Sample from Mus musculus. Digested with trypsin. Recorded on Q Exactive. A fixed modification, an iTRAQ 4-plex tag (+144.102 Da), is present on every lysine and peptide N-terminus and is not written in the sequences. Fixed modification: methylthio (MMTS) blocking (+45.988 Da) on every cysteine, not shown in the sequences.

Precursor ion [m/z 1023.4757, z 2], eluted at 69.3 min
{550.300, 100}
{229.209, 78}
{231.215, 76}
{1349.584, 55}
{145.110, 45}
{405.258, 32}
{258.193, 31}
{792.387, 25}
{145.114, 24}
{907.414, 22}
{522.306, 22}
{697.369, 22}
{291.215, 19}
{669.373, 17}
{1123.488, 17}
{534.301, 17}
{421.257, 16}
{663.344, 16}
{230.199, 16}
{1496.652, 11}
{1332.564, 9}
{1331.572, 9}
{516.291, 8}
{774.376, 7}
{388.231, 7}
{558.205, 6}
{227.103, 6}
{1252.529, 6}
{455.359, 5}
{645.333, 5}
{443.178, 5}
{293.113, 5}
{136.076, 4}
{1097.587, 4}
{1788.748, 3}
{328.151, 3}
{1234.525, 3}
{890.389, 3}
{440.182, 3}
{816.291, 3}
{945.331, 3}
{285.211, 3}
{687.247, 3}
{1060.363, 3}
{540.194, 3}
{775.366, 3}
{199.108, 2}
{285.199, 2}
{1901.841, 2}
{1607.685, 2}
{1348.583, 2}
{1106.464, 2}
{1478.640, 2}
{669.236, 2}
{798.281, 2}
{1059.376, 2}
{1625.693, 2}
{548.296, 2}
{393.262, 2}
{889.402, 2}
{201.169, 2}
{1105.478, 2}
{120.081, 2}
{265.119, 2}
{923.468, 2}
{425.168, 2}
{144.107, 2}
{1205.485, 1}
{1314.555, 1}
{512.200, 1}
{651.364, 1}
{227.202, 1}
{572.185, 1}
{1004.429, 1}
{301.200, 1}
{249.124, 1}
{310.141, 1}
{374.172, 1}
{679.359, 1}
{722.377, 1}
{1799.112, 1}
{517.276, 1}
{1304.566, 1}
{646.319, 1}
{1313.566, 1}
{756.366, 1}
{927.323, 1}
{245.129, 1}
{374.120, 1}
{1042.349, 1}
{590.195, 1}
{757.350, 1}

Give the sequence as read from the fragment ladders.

The 2+ precursor at m/z 1023.4757 corresponds to a neutral mass of 2044.937 Da.

Starting from water plus a proton (19.018), the y series reads from the C-terminus:
y1 291.215: +272.197 = K(+144.10)
y2 405.258: +114.043 = N
y3 534.301: +129.043 = E
y4 663.344: +129.043 = E
y5 792.387: +129.043 = E
y6 907.414: +115.027 = D
y8 1123.488: +216.074 = a gap consistent with D + T, or E + S
y9 1252.529: +129.041 = E
y10 1349.584: +97.055 = P
y11 1496.652: +147.068 = F
y12 1625.693: +129.041 = E
y13 1788.748: +163.055 = Y
From the final y ion to the whole peptide (MH+): 257.20 = L/I with the terminal +144.10

b ladder, starting at 1.007 for a proton, read from the N-terminus:
b1 258.193: +257.186 = L/I with the terminal +144.10
b2 421.257: +163.064 = Y
b3 550.300: +129.043 = E
b4 697.369: +147.069 = F
b6 923.468: +226.099 = a gap consistent with E + P

What the steps support is LYEFPE<216.074>DEEENK; they leave the rest open. Leu and Ile weigh the same, so both are written L.

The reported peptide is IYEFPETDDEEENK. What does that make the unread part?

216.074 Da is TD, whose residues add up to 216.075.
The whole peptide comes to 2044.936 Da, against 2044.937 measured.

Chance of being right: 99%
Fragment ions: 291.215 y1, 405.258 y2, 534.301 y3, 663.344 y4, 792.387 y5, 907.414 y6, 1123.488 y8, 1252.529 y9, 1349.584 y10, 1496.652 y11, 1625.693 y12, 1788.748 y13, 258.193 b1, 421.257 b2, 550.300 b3, 697.369 b4, 923.468 b6, 388.231 y2-NH3, 516.291 y3-H2O, 517.276 y3-NH3, 645.333 y4-H2O, 646.319 y4-NH3, 774.376 y5-H2O, 775.366 y5-NH3, 889.402 y6-H2O, 890.389 y6-NH3, 1004.429 y7-H2O, 1105.478 y8-H2O, 1106.464 y8-NH3, 1234.525 y9-H2O, 1331.572 y10-H2O, 1332.564 y10-NH3, 1478.640 y11-H2O, 1607.685 y12-H2O, 679.359 b4-H2O, 230.199 a1, 393.262 a2, 522.306 a3, 669.373 a4, 199.108 int(PE-CO), 227.103 int(PE), 245.129 int(FP), 265.119 int(YE-CO), 293.113 int(YE), 310.141 int(PET-H2O), 328.151 int(PET), 374.120 int(DEE), 374.172 int(EFP), 440.182 int(YEF), 443.178 int(PETD), 558.205 int(PETDD), 687.247 int(PETDDE), 120.081 immonium F, 136.076 immonium Y, 145.110 intact tag